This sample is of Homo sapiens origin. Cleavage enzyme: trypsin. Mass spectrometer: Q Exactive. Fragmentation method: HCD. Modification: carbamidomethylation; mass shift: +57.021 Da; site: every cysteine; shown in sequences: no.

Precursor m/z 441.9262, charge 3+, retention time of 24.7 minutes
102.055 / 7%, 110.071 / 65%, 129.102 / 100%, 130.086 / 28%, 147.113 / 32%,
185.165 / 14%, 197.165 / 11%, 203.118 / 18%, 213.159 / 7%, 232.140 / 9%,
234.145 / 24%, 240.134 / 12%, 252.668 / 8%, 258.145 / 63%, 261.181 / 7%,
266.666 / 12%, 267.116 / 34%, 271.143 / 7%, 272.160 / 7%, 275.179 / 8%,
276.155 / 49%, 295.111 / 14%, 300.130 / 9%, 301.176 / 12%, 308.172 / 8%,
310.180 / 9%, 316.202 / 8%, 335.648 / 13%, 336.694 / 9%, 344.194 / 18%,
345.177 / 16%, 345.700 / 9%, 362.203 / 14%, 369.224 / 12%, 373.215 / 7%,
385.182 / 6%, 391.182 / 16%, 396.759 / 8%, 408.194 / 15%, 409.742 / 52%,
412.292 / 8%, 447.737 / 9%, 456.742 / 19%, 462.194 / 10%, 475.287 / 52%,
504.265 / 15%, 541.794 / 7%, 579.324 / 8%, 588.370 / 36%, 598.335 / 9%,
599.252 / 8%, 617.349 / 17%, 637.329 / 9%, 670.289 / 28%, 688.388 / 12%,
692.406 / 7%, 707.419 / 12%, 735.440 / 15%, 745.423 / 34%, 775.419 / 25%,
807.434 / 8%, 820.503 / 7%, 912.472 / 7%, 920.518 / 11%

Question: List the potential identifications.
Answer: {"KLGIHSALLDEK": "firm, 99%"}

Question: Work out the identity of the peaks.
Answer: 147.11 y1, 276.16 y2, 391.18 y3, 504.27 y4, 617.35 y5, 688.39 y6, 775.42 y7, 912.47 y8, 456.74 y8^2+, 541.79 y10^2+, 598.34 y11^2+, 412.29 b4, 275.18 b5^2+, 707.42 b7, 820.50 b8, 129.10 y1-H2O, 130.09 y1-NH3, 258.15 y2-H2O, 447.74 y8-H2O^2+, 266.67 b5-NH3^2+, 310.18 b6-NH3^2+, 345.70 b7-NH3^2+, 272.16 internal SAL, 308.17 internal GIH, 102.06 immonium E, 110.07 immonium H
Apparently also in the isolation window: M(ox)FILQSK, 2+, precursor 441.74. Ions: 234.15 y2, 295.11 b2, 362.20 y3, 408.19 b3, 475.29 y4, 588.37 y5, 735.44 y6